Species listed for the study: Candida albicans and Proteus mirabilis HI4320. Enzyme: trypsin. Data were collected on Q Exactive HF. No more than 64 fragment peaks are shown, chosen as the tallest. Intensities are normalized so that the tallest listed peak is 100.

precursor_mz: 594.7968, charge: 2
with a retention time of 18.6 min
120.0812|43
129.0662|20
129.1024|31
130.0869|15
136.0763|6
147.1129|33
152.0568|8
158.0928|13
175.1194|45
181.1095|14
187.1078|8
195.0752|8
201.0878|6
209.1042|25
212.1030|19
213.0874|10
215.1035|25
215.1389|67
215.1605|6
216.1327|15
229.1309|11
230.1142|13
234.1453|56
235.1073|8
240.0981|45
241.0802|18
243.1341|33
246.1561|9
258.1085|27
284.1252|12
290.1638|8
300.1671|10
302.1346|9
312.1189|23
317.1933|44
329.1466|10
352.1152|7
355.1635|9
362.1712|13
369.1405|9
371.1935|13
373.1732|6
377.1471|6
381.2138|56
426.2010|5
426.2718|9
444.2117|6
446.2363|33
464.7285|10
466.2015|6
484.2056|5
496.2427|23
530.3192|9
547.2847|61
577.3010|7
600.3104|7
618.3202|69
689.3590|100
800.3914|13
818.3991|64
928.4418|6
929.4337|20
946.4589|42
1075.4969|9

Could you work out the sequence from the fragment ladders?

Neutral mass 1187.579 Da (precursor m/z 594.7968, 2+).

y ladder from the C-terminus, baseline water + proton = 19.018:
y1 175.1194: +156.1016 = R
y2 246.1561: +71.0367 = A
y3 317.1933: +71.0372 = A
y4 446.2363: +129.0430 = E
y5 547.2847: +101.0484 = T
y6 618.3202: +71.0355 = A
y7 689.3590: +71.0388 = A
y8 818.3991: +129.0401 = E
y9 946.4589: +128.0598 = Q
y10 1075.4969: +129.0380 = E
Last y -> MH+ (whole peptide): 113.09 = L/I

Beginning at a proton (1.007), read the b ions from the N-terminus:
b2 243.1341: +242.1268 = a mass that would fit E + L/I, or K + N
b3 371.1935: +128.0594 = Q

Peptide matched to the spectrum: LEQEAATEAAR, computed mass 1187.578 Da. The steps do not tell L from I, so the letters chosen there are not shown by the ladders.

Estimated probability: 99%
Identified fragments: [(175.1194, "y1"), (246.1561, "y2"), (317.1933, "y3"), (446.2363, "y4"), (547.2847, "y5"), (618.3202, "y6"), (689.3590, "y7"), (818.3991, "y8"), (946.4589, "y9"), (1075.4969, "y10"), (243.1341, "b2"), (371.1935, "b3"), (158.0928, "y1-NH3"), (229.1309, "y2-NH3"), (300.1671, "y3-NH3"), (600.3104, "y6-H2O"), (800.3914, "y8-H2O"), (928.4418, "y9-H2O"), (929.4337, "y9-NH3"), (464.7285, "y9-H2O++"), (215.1389, "a2"), (201.0878, "int EA"), (230.1142, "int EQ-CO"), (240.0981, "int EQ-H2O"), (258.1085, "int EQ"), (284.1252, "int ATE-H2O"), (302.1346, "int ATE"), (329.1466, "int QEA"), (373.1732, "int EAAT")]